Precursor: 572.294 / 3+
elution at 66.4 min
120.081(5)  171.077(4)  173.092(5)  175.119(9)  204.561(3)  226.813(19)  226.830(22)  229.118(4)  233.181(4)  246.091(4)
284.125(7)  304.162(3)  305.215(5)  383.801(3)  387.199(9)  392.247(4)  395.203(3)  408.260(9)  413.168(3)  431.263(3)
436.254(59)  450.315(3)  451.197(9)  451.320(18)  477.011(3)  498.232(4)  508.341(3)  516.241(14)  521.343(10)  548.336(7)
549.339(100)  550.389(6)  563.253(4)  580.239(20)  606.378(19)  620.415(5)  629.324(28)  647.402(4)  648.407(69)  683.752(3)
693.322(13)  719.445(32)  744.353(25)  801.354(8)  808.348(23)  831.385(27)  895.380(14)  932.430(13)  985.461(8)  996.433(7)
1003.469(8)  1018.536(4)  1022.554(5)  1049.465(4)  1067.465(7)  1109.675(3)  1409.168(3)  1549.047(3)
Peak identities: 175.12 is y1 +R; 304.16 is y2 +E; 451.20 is y3 +M(+15.99); 580.24 is y4 +E; 693.32 is y5 +L; 808.35 is y6 +D; 895.38 is y7 +S; 996.43 is y8 +T; 1067.47 is y9 +A; 436.25 is b1 +(+304.21)-M; 549.34 is b2 +L; 648.41 is b3 +V; 719.45 is b4 +A; 1022.55 is b7 +TSD; 387.20 is y3-CH4SO; 516.24 is y4-CH4SO; 629.32 is y5-CH4SO; 744.35 is y6-CH4SO; 831.39 is y7-CH4SO; 932.43 is y8-CH4SO; 1003.47 is y9-CH4SO; 1049.47 is y9-H2O; 408.26 is a1; 521.34 is a2; 620.42 is a3; 173.09 is AT internal; 229.12 is DL internal; 305.22 is intact tag
Possible identities:
- (+304.21)-MLVATSDLEM(+15.99)ER [99%]
Modifications: a TMTpro tag on the N-terminus and oxidation on M10
Formula: C65[13C]7H124N16[15N]2O25S2
Calculated mass: 1713.8602 Da
Bond coverage: 11 of 11
Measured neutral mass: 1713.860 Da

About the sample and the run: Protease: trypsin. Spectra from Orbitrap Fusion Lumos.